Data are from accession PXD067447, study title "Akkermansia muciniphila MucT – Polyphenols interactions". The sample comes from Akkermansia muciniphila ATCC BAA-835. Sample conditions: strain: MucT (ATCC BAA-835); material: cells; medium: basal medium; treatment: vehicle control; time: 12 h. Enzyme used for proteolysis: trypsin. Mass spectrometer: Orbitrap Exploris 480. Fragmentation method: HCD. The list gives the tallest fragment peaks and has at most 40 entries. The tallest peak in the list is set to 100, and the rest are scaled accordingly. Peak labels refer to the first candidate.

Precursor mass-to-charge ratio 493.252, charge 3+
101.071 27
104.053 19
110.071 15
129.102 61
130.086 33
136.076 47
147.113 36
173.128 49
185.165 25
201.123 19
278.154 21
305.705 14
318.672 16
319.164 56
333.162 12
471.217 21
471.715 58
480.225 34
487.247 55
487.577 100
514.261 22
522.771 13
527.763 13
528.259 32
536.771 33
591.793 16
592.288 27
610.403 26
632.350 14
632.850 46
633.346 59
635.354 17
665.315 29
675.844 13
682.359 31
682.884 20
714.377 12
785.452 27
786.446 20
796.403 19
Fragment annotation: 101.071 -> a1 | 104.053 -> imm. M | 110.071 -> imm. H | 129.102 -> y1-H2O | 130.086 -> y1-NH3 | 136.076 -> imm. Y | 147.113 -> y1 | 278.154 -> y2 | 333.162 -> b5-NH3++ | 471.715 -> b7-NH3++ | 480.225 -> b7++ | 487.247 -> parent-H2O+++ | 487.577 -> parent-NH3+++ | 527.763 -> b8-H2O++ | 528.259 -> b4-NH3 | 536.771 -> b8++ | 591.793 -> b9-H2O++ | 592.288 -> b9-NH3++ | 633.346 -> y5 | 665.315 -> b5-NH3 | 796.403 -> y6
Candidate sequences:
  QYRPHYNIQMK 99%
PTMs: none | Molecular formula: C66H100N20O17S | Share of listed intensity explained: 62% | Bond coverage: 6 of 10 | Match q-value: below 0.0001 | Protein match: Excinuclease ABC C subunit domain protein (Amuc_1237, B2URH7)